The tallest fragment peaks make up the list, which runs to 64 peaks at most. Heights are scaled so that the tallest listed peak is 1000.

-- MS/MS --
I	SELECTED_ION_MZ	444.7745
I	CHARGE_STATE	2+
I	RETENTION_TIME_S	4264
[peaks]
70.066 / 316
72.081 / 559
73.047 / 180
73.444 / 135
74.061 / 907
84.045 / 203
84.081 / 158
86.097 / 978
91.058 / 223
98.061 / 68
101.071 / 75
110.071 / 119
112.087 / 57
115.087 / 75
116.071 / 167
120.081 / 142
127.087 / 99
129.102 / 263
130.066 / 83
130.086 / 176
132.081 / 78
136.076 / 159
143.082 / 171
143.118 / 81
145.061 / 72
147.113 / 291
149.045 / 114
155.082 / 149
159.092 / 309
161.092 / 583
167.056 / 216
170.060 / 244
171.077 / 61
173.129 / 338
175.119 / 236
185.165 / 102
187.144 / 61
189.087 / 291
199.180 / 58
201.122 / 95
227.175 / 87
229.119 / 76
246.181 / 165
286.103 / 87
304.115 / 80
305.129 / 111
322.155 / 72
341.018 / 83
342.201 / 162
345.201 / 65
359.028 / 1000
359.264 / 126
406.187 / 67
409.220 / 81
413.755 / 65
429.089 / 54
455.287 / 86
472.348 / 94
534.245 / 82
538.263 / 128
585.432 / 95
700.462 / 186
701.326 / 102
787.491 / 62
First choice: TSDLLLVK
P(correct): 99%
PTMs: none; Calculated mass: 887.5328 Da; Mass error: +1.9 ppm; Bonds covered: 7 of 7; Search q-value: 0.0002; Source protein: UTP--glucose-1-phosphate uridylyltransferase (NEMVEDRAFT_v1g178554, A7RIW3); Protein positions: 390-397; Species: Nematostella vectensis; Neutral mass: 887.534 Da; Stretches of unproven order: none
Peaks accounted for:
| m/z | ion |
|---|---|
| 72.081 | Imm-V |
| 74.061 | a1 |
| 84.081 | Imm-K-NH3 |
| 86.097 | Imm-L/I |
| 129.102 | y1-H2O |
| 130.086 | y1-NH3 |
| 147.113 | y1 |
| 161.092 | a2 |
| 171.077 | b2-H2O |
| 189.087 | b2 |
| 246.181 | y2 |
| 286.103 | b3-H2O |
| 304.115 | b3 |
| 342.201 | int DLL |
| 359.264 | y3 |
| 455.287 | int DLLL |
| 472.348 | y4 |
| 585.432 | y5 |
| 700.462 | y6 |
| 787.491 | y7 |

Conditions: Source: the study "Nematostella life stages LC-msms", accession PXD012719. Organism(s): Nematostella vectensis. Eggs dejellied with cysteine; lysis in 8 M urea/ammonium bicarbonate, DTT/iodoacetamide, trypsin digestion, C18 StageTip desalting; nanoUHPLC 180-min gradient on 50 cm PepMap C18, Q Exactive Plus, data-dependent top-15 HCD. Digested with trypsin. The data were collected using HCD fragmentation.